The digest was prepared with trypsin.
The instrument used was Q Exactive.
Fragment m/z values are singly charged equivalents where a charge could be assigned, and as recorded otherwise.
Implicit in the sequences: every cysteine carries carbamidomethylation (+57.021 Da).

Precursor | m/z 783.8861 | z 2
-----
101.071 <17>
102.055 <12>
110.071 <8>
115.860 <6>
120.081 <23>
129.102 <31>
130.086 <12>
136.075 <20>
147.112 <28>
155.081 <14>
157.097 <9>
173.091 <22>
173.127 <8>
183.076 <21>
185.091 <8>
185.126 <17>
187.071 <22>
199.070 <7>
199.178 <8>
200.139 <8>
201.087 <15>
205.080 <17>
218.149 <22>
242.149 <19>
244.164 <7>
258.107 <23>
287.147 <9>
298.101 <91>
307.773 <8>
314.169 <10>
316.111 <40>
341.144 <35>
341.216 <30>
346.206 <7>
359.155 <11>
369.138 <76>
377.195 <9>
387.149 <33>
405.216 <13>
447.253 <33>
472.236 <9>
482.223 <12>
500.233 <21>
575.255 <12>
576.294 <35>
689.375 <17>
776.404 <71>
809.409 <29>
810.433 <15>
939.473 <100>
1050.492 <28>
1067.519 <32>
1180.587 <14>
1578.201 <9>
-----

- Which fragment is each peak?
  y1 = 147.112; y2 = 218.149; y3 = 346.206; y4 = 447.253; y5 = 576.294; y6 = 689.375; y7 = 776.404; y8 = 939.473; y9 = 1067.519; b2 = 201.087; b3 = 316.111; b4 = 387.149; b5 = 500.233; y1-H2O = 129.102; y1-NH3 = 130.086; y2-H2O = 200.139; y9-NH3 = 1050.492; b2-H2O = 183.076; b3-H2O = 298.101; b4-H2O = 369.138; b5-H2O = 482.223; a1 = 102.055; a2 = 173.091; a4 = 359.155; a5 = 472.236; int(AL) = 185.126; int(AD) = 187.071; int(LQ) = 242.149; int(ADA) = 258.107; immonium Q = 101.071; immonium Y = 136.075

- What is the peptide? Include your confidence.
  EADALQYSIETQAK (99%)